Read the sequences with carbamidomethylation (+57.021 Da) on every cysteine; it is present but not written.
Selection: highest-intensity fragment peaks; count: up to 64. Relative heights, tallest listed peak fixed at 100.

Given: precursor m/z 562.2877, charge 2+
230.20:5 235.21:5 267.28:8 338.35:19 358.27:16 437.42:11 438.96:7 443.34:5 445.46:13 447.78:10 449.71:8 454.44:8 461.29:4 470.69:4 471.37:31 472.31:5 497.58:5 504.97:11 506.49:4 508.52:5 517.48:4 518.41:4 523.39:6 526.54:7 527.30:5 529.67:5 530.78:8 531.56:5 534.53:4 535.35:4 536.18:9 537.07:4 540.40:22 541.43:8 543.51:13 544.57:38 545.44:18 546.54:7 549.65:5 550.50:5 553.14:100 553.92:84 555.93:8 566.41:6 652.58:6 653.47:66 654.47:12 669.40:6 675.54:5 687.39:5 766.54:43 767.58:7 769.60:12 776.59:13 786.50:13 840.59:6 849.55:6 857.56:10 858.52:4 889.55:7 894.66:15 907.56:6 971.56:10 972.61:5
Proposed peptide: DNQLSEVANK[Label:13C(6)]
Confidence: very high, 99%
Theoretical neutral mass: 1122.5612 Da
Precursor mass error: -0.4 ppm
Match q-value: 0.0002
Source protein: Nucleolar and coiled-body phosphoprotein 1 (NOLC1, Q14978)
Protein's organism: Homo sapiens
Stretches of unproven order: none
Fragment annotation:
230.20 5 b2
235.21 5 ?
267.28 8 y2
338.35 19 y3
358.27 16 b3
437.42 11 y4
438.96 7 ?
443.34 5 a4
445.46 13 ?
447.78 10 y8++
449.71 8 ?
454.44 8 b4-NH3
461.29 4 ?
470.69 4 ?
471.37 31 b4
472.31 5 b4 iso1
497.58 5 ?
504.97 11 y9++
506.49 4 ?
508.52 5 ?
517.48 4 ?
518.41 4 ?
523.39 6 ?
526.54 7 ?
527.30 5 ?
529.67 5 ?
530.78 8 ?
531.56 5 ?
534.53 4 ?
535.35 4 ?
536.18 9 ?
537.07 4 ?
540.40 22 b5-H2O
541.43 8 ?
543.51 13 ?
544.57 38 ?
545.44 18 ?
546.54 7 ?
549.65 5 ?
550.50 5 ?
553.14 100 precursor-H2O++
553.92 84 ?
555.93 8 ?
566.41 6 y5
652.58 6 ?
653.47 66 y6
654.47 12 y6 iso1
669.40 6 b6-H2O
675.54 5 ?
687.39 5 b6
766.54 43 y7
767.58 7 y7 iso1
769.60 12 ?
776.59 13 ?
786.50 13 b7
840.59 6 b8-NH3
849.55 6 ?
857.56 10 b8
858.52 4 b8 iso1
889.55 7 ?
894.66 15 y8
907.56 6 ?
971.56 10 b9
972.61 5 b9 iso1

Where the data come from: The sample originates from Homo sapiens. The sample: strain: HCT116; material: cells; treatment: anti-FLAG immunoprecipitation (iChIP of p16INK4A locus). Protease for the digest: trypsin. Fragmentation by CID; spectra measured on LTQ Orbitrap Velos. MS2 resolution: low (0.5 m/z tolerance).